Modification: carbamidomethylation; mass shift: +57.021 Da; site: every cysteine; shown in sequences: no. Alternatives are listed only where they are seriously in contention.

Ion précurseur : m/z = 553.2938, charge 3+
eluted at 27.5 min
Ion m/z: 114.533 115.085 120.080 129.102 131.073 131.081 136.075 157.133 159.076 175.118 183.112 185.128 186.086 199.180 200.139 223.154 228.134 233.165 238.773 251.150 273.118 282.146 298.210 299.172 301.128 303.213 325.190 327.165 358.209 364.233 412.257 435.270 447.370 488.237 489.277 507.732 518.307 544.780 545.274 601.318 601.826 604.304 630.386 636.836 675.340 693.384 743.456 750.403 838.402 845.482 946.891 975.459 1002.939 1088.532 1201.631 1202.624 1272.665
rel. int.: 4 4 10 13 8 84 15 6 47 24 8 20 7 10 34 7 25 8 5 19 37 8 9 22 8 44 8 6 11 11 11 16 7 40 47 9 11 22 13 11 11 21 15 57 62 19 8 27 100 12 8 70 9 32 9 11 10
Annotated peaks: a2 = 131.081, immonium Y = 136.075, int(IA-28) = 157.133, b2 = 159.076, y1 = 175.118, int(IA) = 185.128, int(AN) = 186.086, int(NI-28) = 200.139, int(LH-28) = 223.154, int(NI) = 228.134, int(LH) = 251.150, b3 = 273.118, int(IAL) = 298.210, int(ANI) = 299.172, int(HY) = 301.128, y2 = 303.213, int(LLH) = 364.233, int(NIAL) = 412.257, int(ALLH) = 435.270, y8(2+) = 488.237, y4 = 489.277, y9(2+) = 544.780, y10(2+) = 601.318, y5 = 604.304, y11(2+) = 636.836, y6 = 675.340, y12(2+) = 693.384, y13(2+) = 750.403, y7 = 838.402, y8 = 975.459, y10 = 1201.631, y10 M+1 = 1202.624, y11 = 1272.665
Candidate: SANIALLHYADGEKR - 0.99
Modified residues: none
Molecular formula: C72H116N22O23
Mass error: +0.7 ppm
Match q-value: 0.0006
From protein: Large ribosomal subunit protein uL2 (rplB, E6MHM3)
Position in protein: 88-102
Taxon: Pseudoramibacter alactolyticus
Measured neutral mass: 1656.860 Da
Stretches of unproven order: S1-A2, G12-E13

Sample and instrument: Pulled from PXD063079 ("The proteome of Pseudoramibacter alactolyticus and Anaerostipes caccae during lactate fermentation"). The study's record names Anaerostipes caccae and Pseudoramibacter alactolyticus. Conditions of this sample: material: cells; time: mid-exponential phase. The peptides come from proteins digested with trypsin. The spectra come from Q Exactive, and fragmentation was by HCD.